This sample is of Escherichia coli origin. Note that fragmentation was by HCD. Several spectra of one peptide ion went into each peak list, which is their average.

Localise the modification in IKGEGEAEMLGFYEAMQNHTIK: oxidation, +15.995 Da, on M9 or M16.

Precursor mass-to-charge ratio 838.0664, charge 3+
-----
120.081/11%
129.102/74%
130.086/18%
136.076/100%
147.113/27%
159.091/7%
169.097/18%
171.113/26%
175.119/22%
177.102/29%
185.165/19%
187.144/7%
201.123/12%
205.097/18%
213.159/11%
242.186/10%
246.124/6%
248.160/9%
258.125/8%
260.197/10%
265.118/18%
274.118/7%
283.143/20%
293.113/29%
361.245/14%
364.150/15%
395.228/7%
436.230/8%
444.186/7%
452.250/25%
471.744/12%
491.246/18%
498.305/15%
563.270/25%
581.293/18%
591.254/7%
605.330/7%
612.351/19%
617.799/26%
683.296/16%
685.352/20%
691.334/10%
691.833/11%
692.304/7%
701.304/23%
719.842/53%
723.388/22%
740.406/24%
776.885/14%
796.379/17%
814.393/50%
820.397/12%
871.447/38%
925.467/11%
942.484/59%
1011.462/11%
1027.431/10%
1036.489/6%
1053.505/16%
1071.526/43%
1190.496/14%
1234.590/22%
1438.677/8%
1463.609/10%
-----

IKGEGEAEM(ox)LGFYEAMQNHTIK, with M9 as the site. Putting the modification on M9 matches y12^2 at 719.842, y8 at 942.484 and y9 at 1071.526; putting it on M16 does not.

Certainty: 0.99
Labelled peaks:
120.08 F immonium
129.10 y1-18
130.09 y1-17
136.08 Y immonium
147.11 y1
171.11 internal LG
177.10 internal GF-28
205.10 internal GF
242.19 b2
260.20 y2
265.12 internal YE-28
293.11 internal YE
361.25 y3
364.15 internal YEA
436.23 y7^2
471.74 y8^2
498.31 y4
612.35 y5
617.80 y10^2
685.35 b7
691.33 y11^2
691.83 y11^2 iso1
719.84 y12^2
740.41 y6
796.38 b8-18
814.39 b8
871.45 y7
942.48 y8
1071.53 y9
1234.59 y10
1438.68 y12